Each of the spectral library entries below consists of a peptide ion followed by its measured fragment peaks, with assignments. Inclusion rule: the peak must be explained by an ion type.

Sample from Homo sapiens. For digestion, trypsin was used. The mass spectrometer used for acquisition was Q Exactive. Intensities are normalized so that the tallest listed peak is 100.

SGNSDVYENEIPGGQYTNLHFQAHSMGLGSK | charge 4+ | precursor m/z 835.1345
234.145: 9 y_2
244.093: 31 internal EN
259.104: 9 b_3
265.118: 12 internal YT
291.166: 21 y_3
293.113: 18 internal YE
340.162: 40 internal PGGQ
346.136: 8 b_4
355.126: 14 internal ENE-H2O
373.136: 11 internal ENE
404.251: 12 y_4
407.156: 11 internal YEN
443.152: 18 b_5-H2O
444.139: 8 b_5-NH3
461.163: 15 b_5
461.272: 25 y_5
503.226: 11 internal PGGQY
536.201: 27 internal YENE
542.221: 15 b_6-H2O
560.231: 21 b_6
592.312: 17 y_6
679.344: 31 y_7
710.678: 45 y_20^3+
816.403: 18 y_8
852.336: 8 b_8
887.438: 27 y_9
895.941: 8 y_16^2+
966.378: 9 b_9
988.473: 10 y_18^2+
1008.483: 9 y_19-NH3^2+
1015.497: 16 y_10
1016.981: 15 y_19^2+
1017.483: 27 y_19^2+ 13C
1057.007: 26 y_20-NH3^2+
1065.515: 100 y_20^2+
1078.401: 11 b_10-NH3
1095.416: 35 b_10
1162.568: 26 y_11
1299.630: 26 y_12
Assignment confidence: 99%